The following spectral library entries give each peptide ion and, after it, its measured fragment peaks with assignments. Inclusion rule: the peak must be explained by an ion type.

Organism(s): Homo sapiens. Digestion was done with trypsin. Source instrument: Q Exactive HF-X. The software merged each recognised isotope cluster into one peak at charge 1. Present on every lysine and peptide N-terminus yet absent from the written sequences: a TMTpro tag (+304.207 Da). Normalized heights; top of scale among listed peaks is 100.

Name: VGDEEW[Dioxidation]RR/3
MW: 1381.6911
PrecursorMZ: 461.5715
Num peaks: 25
112.087 21 immonium R-NH3
157.109 6 y1-H2O+
158.092 10 y1-NH3+
166.114 33 y2++
175.119 100 y1+
217.082 12 internal-DE-CO
245.077 8 internal-DE
275.148 19 y3++
305.214 13 tag ion
313.210 7 y2-H2O+
314.194 23 y2-NH3+
331.220 25 y2+
339.669 17 y4++
404.283 16 b1+
532.262 9 y3-NH3+
576.332 45 b3+
633.264 5 internal-EEW[Dioxidation]R
661.306 6 y4-NH3+
677.379 6 a4+
705.375 14 b4+
789.366 20 y5-H2O+
790.351 10 y5-NH3+
807.375 65 y5+
962.397 37 y7-NH3+
1382.700 39 parent+
Chance of being right: 0.90

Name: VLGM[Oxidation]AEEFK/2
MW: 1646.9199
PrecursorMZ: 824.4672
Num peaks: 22
120.081 10 immonium F
305.214 67 tag ion
376.288 57 a1+
404.283 100 b1+
451.321 76 y1+
517.368 35 b2+
574.389 21 b3+
598.389 42 y2+
657.427 15 b4-CH4SO+
721.425 6 b4+
727.432 24 y3+
728.468 11 b5-CH4SO+
856.475 17 y4+
857.506 14 b6-CH4SO+
927.512 23 y5+
986.549 25 b7-CH4SO+
1010.548 9 y6-CH4SO+
1050.549 7 b7+
1067.568 31 y7-CH4SO+
1131.569 6 y7+
1133.619 11 b8-CH4SO+
1180.654 37 y8-CH4SO+
Chance of being right: 0.99

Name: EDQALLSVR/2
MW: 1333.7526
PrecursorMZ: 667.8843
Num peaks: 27
112.087 6 immonium R-NH3
158.093 12 y1-NH3+
175.119 70 y1+
257.160 6 y2-NH3+
274.188 7 y2+
305.214 22 tag ion
315.130 7 internal-DQA
344.193 7 y3-NH3+
361.219 8 y3+
406.263 8 a1+
428.213 5 internal-DQAL
434.258 8 b1+
457.279 4 y4-NH3+
474.303 7 y4+
549.285 17 b2+
587.387 5 y5+
658.426 8 y6+
677.344 18 b3+
748.382 50 b4+
768.473 7 y7-H2O+
769.456 7 y7-NH3+
786.484 89 y7+
861.464 25 b5+
901.512 26 y8+
974.551 5 b6+
1043.571 6 b7-H2O+
1334.761 100 parent+
Chance of being right: 0.99

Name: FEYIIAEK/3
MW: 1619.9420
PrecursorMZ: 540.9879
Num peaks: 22
120.081 4 immonium F
136.076 30 immonium Y
157.134 6 internal-IA-CO
173.092 5 internal-AE-CO
185.129 4 internal-IA
201.087 4 internal-AE
281.680 4 y2-H2O++
305.214 10 tag ion
424.289 3 a1+
451.321 37 y1+
452.284 13 b1+
553.332 6 a2+
562.353 4 y2-H2O+
580.364 29 y2+
581.327 62 b2+
651.401 36 y3+
716.395 20 a3+
744.391 100 b3+
764.486 9 y4+
829.480 9 a4+
857.475 43 b4+
970.560 1 b5+
Chance of being right: 0.99

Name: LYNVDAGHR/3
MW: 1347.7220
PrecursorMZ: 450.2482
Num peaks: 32
110.072 45 immonium H
112.087 4 immonium R-NH3
136.076 85 immonium Y
156.593 4 y2++
158.093 8 y1-NH3+
167.093 4 internal-GH-CO
175.119 51 y1+
185.103 3 y3++
195.088 8 internal-GH
215.103 3 internal-VD
220.622 4 y4++
266.125 6 internal-AGH
278.114 6 internal-YN
295.152 5 y2-NH3+
305.214 22 tag ion
312.179 6 y2+
352.173 5 y3-NH3+
369.200 17 y3+
381.153 3 internal-DAGH
390.304 23 a1+
418.299 100 b1+
423.210 5 y4-NH3+
440.237 57 y4+
537.253 4 y5-H2O+
538.237 4 y5-NH3+
553.368 9 a2+
555.264 45 y5+
581.363 43 b2+
654.332 9 y6+
667.412 9 a3+
695.406 42 b3+
768.378 3 y7+
Chance of being right: 0.99

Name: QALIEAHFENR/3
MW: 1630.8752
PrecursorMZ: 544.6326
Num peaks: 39
110.072 81 immonium H
112.087 3 immonium R-NH3
120.081 6 immonium F
158.093 5 y1-NH3+
175.119 18 y1+
181.109 5 internal-AH-CO
209.104 13 internal-AH
243.134 4 internal-IE
257.140 8 internal-HF-CO
272.136 14 y2-NH3+
277.118 4 internal-FE
285.135 12 internal-HF
289.162 33 y2+
305.214 9 tag ion
320.135 5 internal-EAH-H2O
338.146 9 internal-EAH
356.171 7 internal-AHF
405.278 4 a1+
418.205 13 y3+
433.273 53 b1+
476.316 10 a2+
485.214 5 internal-EAHF
504.311 100 b2+
548.248 4 y4-NH3+
565.273 48 y4+
589.400 14 a3+
617.395 79 b3+
685.305 5 y5-NH3+
702.332 50 y5+
730.479 18 b4+
756.344 4 y6-NH3+
773.369 35 y6+
859.522 16 b5+
884.398 10 y7-H2O+
902.412 37 y7+
930.561 8 b6+
1015.496 20 y8+
1128.580 8 y9+
1199.617 10 y10+
Chance of being right: 0.99